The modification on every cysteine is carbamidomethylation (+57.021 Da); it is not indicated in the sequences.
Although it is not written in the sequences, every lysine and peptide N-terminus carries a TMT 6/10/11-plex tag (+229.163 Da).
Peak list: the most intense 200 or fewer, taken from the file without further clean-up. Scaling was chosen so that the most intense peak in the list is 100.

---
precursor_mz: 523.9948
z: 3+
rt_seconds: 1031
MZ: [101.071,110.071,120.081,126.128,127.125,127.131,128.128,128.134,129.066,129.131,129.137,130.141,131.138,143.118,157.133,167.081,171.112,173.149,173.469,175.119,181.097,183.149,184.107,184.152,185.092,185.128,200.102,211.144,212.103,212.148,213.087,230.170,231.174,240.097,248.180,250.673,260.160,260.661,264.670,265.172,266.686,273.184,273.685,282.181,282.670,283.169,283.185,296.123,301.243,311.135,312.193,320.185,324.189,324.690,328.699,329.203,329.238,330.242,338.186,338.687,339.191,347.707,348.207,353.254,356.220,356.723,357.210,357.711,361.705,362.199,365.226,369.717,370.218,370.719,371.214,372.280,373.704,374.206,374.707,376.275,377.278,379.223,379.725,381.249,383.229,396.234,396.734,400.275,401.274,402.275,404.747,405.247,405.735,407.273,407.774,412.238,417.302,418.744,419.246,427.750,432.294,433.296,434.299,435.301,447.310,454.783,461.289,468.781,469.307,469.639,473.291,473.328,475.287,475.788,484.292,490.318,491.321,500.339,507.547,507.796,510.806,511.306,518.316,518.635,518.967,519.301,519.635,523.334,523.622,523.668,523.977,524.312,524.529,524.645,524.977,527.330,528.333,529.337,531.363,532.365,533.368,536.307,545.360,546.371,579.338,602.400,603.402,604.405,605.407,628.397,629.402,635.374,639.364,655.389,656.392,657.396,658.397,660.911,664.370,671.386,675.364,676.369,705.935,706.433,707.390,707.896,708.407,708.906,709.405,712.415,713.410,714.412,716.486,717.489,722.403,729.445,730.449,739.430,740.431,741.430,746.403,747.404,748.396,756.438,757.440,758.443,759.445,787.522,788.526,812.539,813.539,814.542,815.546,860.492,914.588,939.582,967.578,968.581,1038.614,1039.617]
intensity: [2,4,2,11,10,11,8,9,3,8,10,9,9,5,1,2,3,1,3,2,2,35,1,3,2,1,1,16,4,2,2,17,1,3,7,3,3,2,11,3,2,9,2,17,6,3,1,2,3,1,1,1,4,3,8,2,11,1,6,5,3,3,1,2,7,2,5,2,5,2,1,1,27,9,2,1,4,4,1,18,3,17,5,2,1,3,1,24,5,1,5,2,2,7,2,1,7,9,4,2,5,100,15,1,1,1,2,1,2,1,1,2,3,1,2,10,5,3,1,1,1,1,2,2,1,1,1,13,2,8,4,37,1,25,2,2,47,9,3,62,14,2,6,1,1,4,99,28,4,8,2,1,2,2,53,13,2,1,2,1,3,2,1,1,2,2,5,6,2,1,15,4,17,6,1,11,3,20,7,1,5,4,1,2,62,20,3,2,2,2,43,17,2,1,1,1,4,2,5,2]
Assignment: VAQQTPIAVGK - 0.99
PTMs: only the fixed ones | Theoretical neutral mass: 1568.9656 Da | Precursor error: -1.9 ppm | Explained intensity: 67% | Bonds covered: 10 of 10 | Protein: NCT transcriptional regulatory complex subunit A (CTHT_0022570, G0S4E9) | Position in protein: 342-352 | Observed mass: 1568.963 Da
Peak assignments: 101.071 imm(Q) | 126.128 reporter ion | 127.125 reporter ion | 127.131 reporter ion | 128.128 reporter ion | 128.134 reporter ion | 129.131 reporter ion | 129.137 reporter ion | 130.141 reporter ion | 131.138 reporter ion | 143.118 internal AV-CO | 157.133 internal IA-CO | 171.112 internal AV | 183.149 internal PI-CO | 184.152 internal PI-CO 13C | 185.128 internal IA | 200.102 internal AQ | 211.144 internal PI | 212.148 internal PI 13C | 230.170 tag ion | 231.174 tag ion 13C | 266.686 y3(2+) | 282.181 internal PIA | 283.185 internal PIA 13C | 301.243 a1 | 312.193 internal TPI | 329.238 b1 | 330.242 b1 13C | 372.280 a2 | 376.275 y1 | 377.278 y1 13C | 381.249 internal PIAV | 383.229 internal TPIA | 400.275 b2 | 401.274 b2 13C | 402.275 b2 13C2 | 407.273 y6(2+) | 407.774 y6(2+) 13C | 433.296 y2 | 434.299 y2 13C | 435.301 y2 13C2 | 500.339 a3 | 518.316 p-NH3(3+) | 528.333 b3 | 529.337 b3 13C | 532.365 y3 | 533.368 y3 13C | 603.402 y4 | 604.405 y4 13C | 605.407 y4 13C2 | 628.397 a4 | 629.402 a4 13C | 639.364 b4-NH3 | 656.392 b4 | 657.396 b4 13C | 658.397 b4 13C2 | 716.486 y5 | 717.489 y5 13C | 729.445 a5 | 730.449 a5 13C | 739.430 b5-H2O | 740.431 b5-H2O 13C | 741.430 b5-H2O 13C2 | 757.440 b5 | 758.443 b5 13C | 759.445 b5 13C2 | 813.539 y6 | 814.542 y6 13C | 815.546 y6 13C2 | 914.588 y7 | 939.582 a7 | 967.578 b7 | 968.581 b7 13C | 1038.614 b8 | 1039.617 b8 13C

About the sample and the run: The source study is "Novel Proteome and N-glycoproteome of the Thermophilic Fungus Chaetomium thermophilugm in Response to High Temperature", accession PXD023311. The sample is from Thermochaetoides thermophila. Experimental condition: strain: CGMCC 3.17990; material: mycelium; medium: CCM medium; time: 3 days growth; temperature: 30, 50 and 55 °C mixed in one TMT set; fraction: 18. Proteins were proteolysed with trypsin. Mass spectrometer Q Exactive Plus, fragmentation HCD.